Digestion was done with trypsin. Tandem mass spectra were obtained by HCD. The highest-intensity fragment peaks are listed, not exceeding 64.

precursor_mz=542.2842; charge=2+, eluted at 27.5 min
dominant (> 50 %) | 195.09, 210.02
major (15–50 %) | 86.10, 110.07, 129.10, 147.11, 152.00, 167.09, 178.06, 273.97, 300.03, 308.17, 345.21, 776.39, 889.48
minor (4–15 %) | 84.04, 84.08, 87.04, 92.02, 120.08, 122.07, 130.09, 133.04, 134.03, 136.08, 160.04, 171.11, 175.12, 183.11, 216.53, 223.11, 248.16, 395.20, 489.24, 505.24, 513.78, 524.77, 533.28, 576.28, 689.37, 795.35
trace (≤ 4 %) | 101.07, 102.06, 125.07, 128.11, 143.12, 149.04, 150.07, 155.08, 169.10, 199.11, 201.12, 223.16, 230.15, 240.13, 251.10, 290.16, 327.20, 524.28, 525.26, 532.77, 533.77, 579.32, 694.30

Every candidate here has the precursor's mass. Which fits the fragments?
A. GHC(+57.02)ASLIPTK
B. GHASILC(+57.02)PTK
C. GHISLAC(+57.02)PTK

C, i.e. GHISLAC(+57.02)PTK. Matching b and y ions: 6 for A, 9 for B and 13 for C.

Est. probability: 99%
Marked peaks:
ion	m/z
b2	195.09
y3	345.21
y7	776.39
y1-18	129.10
imm. L/I	86.10
a2	167.09
b3	308.17
y1	147.11
imm. H	110.07
y8	889.48
imm. K-17	84.08
internal-IS-18	183.11
y1-17	130.09
y4	505.24
y5	576.28
y2	248.16
y9^2+	513.78
internal-PT-28	171.11
y6	689.37
imm. C(cam)	133.04
b4	395.20
b6	579.32
precursor-17^2+	533.77
internal-IS	201.12
internal-PT	199.11
y3-18	327.20
y2-18	230.15